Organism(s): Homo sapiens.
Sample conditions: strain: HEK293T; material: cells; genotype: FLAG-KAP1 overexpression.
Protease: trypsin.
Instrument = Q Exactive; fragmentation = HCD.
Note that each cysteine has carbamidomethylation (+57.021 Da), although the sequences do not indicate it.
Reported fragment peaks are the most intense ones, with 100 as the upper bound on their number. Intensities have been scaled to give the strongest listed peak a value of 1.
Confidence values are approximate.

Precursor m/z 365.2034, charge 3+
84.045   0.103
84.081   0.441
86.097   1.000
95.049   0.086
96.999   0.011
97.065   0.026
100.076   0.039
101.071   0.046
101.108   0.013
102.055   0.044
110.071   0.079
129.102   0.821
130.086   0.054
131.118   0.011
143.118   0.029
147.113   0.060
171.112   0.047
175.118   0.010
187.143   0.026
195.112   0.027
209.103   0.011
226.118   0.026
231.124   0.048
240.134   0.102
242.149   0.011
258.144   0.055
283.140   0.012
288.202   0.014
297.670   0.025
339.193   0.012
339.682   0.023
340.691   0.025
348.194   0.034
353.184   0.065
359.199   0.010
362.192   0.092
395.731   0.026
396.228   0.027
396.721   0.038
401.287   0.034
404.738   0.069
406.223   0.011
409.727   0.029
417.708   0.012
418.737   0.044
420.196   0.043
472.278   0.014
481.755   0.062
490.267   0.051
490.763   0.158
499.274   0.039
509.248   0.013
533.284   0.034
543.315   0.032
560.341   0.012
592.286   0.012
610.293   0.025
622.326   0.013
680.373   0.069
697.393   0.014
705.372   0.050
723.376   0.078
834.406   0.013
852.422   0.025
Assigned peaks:
  147.113 y1
  258.144 y2
  472.278 y4
  543.315 y5
  680.373 y6
  340.691 y6(2+)
  404.738 y7(2+)
  490.763 y9(2+)
  171.112 b2
  622.326 b6
  723.376 b7
  362.192 b7(2+)
  418.737 b8(2+)
  129.102 y1-18
  130.086 y1-17
  240.134 y2-18
  395.731 y7-18(2+)
  481.755 y9-18(2+)
  396.228 b4-18
  533.284 b5-18
  705.372 b7-18
  353.184 b7-18(2+)
  409.727 b8-18(2+)
  143.118 a2
  359.199 parent-18(3+)
  209.103 internal-HA
  84.081 imm(K-17)
  86.097 imm(L/I)
  101.108 imm(K)
  110.071 imm(H)
Best candidate: LGDKHATLQ[-17.0265]K
Chance of being right: 0.90
Modifications: ammonia loss on Q9; Molecular formula: C48H80N14O15; Theoretical neutral mass: 1092.5928 Da; Intensity explained: 79%; Backbone bonds with an ion: 9 of 9; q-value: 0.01; Protein match: Transcription intermediary factor 1-beta (TRIM28, Q13263); Position in protein: 263-272; Taxon: Homo sapiens; Residues the ladder does not order: none